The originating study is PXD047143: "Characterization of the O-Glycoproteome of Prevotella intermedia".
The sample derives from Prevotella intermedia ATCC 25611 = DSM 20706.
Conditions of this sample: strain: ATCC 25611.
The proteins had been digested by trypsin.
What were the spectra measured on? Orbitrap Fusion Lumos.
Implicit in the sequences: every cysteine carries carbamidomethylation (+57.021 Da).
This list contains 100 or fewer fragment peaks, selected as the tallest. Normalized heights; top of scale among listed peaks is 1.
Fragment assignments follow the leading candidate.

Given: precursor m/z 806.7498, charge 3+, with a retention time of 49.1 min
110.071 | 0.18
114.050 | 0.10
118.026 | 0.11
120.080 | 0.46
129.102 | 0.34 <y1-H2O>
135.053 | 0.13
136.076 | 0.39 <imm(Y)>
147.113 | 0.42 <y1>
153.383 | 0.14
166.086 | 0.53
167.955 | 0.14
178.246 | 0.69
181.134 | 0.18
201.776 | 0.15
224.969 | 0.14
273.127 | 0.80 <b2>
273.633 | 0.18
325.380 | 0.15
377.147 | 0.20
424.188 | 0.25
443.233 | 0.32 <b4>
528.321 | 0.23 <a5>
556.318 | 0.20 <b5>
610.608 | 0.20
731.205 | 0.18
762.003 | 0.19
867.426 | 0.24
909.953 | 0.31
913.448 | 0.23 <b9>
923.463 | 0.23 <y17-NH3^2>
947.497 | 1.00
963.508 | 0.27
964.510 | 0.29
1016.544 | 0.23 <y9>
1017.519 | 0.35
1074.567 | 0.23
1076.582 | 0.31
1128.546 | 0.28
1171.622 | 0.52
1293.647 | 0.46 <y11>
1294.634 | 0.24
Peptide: [Delta:H(2)C(2)]-VM[Oxidation]LGIQGGDVLNYINAQKEEGK
Confidence: weak
Observed mass: 2417.228 Da